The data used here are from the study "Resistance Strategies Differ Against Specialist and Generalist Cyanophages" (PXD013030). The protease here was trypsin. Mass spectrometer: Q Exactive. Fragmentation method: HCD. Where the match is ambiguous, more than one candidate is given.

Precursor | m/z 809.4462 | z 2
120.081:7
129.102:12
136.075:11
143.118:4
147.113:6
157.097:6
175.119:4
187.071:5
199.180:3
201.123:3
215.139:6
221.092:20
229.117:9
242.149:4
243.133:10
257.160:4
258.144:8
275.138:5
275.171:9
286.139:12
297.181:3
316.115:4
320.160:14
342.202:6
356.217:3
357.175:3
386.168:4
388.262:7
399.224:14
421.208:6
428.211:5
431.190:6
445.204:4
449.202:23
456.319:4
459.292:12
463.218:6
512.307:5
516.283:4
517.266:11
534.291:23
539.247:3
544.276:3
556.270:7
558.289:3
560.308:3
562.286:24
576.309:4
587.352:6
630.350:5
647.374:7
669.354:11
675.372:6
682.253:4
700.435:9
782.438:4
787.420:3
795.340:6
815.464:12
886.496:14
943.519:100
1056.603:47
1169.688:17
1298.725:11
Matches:
* YGVELIGADLQAIQK	almost certain
Modifications: none; Chemical formula: C73H120N18O23; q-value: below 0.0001; Order not fixed by the main ion series: Y1-G2, A12-I13
Peak assignments:
mz,ion
129.102,y1-18
136.075,Imm-Y
147.113,y1
157.097,int. GV
187.071,int. AD
201.123,int. VE-28
215.139,int. EL-28
221.092,b2
229.117,int. VE
242.149,int. LQ
243.133,int. EL
257.160,y2-18
258.144,y2-17
275.171,y2
286.139,int. GVE
320.160,b3
342.202,int. VEL
356.217,int. ELI
357.175,int. DLQ
399.224,int. GVEL
421.208,a4
428.211,int. ADLQ
431.190,b4-18
449.202,b4
459.292,y4
534.291,a5
544.276,b5-18
562.286,b5
587.352,y5
647.374,a6
675.372,b6
700.435,y6
815.464,y7
886.496,y8
943.519,y9
1056.603,y10
1169.688,y11
1298.725,y12